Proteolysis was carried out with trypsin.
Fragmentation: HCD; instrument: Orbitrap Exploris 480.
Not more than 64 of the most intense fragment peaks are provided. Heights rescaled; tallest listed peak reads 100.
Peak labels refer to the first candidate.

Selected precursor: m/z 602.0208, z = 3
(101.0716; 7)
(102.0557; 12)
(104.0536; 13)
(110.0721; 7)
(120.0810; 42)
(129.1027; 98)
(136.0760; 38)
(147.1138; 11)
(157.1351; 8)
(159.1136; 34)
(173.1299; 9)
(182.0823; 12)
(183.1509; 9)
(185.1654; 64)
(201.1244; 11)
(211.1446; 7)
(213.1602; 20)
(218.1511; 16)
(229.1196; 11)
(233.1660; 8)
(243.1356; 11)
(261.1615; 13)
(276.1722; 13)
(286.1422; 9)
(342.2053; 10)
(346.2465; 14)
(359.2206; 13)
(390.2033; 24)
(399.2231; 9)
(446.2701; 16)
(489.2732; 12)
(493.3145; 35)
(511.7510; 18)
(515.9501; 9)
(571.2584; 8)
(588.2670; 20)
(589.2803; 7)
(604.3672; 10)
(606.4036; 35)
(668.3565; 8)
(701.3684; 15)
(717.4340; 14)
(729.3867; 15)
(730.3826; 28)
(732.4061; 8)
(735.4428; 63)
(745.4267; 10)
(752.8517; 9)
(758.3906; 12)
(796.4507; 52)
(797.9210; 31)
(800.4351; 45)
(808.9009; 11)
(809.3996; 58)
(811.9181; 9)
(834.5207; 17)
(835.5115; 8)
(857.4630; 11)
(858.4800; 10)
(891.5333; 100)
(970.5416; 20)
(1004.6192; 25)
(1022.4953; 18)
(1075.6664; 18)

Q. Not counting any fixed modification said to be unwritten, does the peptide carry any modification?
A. No, there is none to report.

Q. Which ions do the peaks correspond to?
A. 101.0716 [Q immonium], 102.0557 [E immonium], 104.0536 [M immonium], 120.0810 [F immonium], 129.1027 [y1-H2O], 147.1138 [y1], 185.1654 [a2], 201.1244 [y2-NH3], 213.1602 [b2], 218.1511 [y2], 229.1196 [internal-VE], 233.1660 [internal-LF-CO], 243.1356 [internal-EL], 261.1615 [internal-LF], 276.1722 [internal-FK], 286.1422 [internal-GVE], 342.2053 [internal-VEL], 346.2465 [y3], 359.2206 [y6-H2O^2+], 390.2033 [internal-ELF], 399.2231 [internal-LGVE], 446.2701 [y8^2+], 489.2732 [internal-VELF], 493.3145 [y4], 606.4036 [y5], 717.4340 [y6-H2O], 732.4061 [y13^2+], 735.4428 [y6], 796.4507 [y14^2+], 800.4351 [b7], 834.5207 [y7], 891.5333 [y8], 970.5416 [b9], 1004.6192 [y9], 1075.6664 [y10]

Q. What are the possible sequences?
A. VIKEMQALGVELFKAK
How sure: 0.99

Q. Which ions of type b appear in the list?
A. b2, b7 and b9.